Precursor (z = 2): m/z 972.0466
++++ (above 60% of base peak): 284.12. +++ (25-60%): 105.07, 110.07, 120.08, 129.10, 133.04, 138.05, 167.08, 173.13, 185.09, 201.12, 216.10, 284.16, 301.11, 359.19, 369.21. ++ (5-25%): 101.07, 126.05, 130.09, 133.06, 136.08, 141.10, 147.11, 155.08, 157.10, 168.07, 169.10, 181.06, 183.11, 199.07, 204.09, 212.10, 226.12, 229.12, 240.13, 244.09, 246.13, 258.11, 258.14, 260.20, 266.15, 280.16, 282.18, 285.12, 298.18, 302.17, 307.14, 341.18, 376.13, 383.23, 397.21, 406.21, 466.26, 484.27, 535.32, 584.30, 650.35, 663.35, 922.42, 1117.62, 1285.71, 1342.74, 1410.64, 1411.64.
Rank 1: TVTVTVGPAGPTLVDFQLK
Reliability: 99%
Molecular formula: C89H147N21O27
Monoisotopic mass: 1942.0775 Da
Mass error: +0.6 ppm
Bond coverage: 9 of 18
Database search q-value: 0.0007
Protein: Carboxypeptidase N catalytic chain (Cpn1, Q9EQV8)
Protein's organism: Rattus norvegicus
Precursor neutral mass: 1942.079 Da
Fragment matches:
101.07  immonium Q
120.08  immonium F
129.10  y1-H2O
130.09  y1-NH3
147.11  y1
173.13  a2
183.11  b2-H2O
201.12  b2
226.12  internal-GPA
240.13  internal-TVG-H2O
258.14  internal-TVG
260.20  y2
284.16  b3-H2O
302.17  b3
369.21  internal-GPTL
383.23  b4-H2O
484.27  b5-H2O
535.32  y4
650.35  y5
1117.62  y10
1285.71  y12
1342.74  y13

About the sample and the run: The sample was obtained from Rattus norvegicus. The sample: method: nanoLC-MS/MS, data-dependent acquisition, label-free. Digestion of the proteins employed trypsin.